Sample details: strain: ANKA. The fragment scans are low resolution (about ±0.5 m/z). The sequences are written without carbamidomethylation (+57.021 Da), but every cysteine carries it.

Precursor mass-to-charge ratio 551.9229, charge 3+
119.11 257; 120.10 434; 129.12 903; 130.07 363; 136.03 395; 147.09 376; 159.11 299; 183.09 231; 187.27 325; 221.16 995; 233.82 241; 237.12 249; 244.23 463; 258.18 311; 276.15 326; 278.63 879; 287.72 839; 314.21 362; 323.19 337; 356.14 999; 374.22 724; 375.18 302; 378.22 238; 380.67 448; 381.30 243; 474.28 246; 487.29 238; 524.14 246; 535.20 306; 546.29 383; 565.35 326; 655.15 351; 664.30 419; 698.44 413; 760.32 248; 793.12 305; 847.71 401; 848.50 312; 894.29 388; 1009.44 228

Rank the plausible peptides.
HVHISADTEECVEK
Estimated confidence: 0.99

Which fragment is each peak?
[(119.11, "b2++"), (129.12, "y1-H2O"), (147.09, "y1"), (237.12, "b2"), (244.23, "b4++"), (276.15, "y2"), (323.19, "b6++"), (356.14, "b3-H2O"), (374.22, "b3"), (375.18, "y3"), (380.67, "b7++"), (487.29, "b4"), (535.20, "y4"), (664.30, "y5"), (760.32, "b7"), (894.29, "y7"), (1009.44, "y8")]

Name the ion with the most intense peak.
Peak at m/z 356.14, assigned b3-H2O: the first 3 residues (HVH), charge 1+ after loss of water.

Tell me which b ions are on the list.
b2, b3, b4, b6 and b7.

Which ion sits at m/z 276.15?
That peak, m/z 276.15, is y2: the last 2 residues (EK), charge 1+.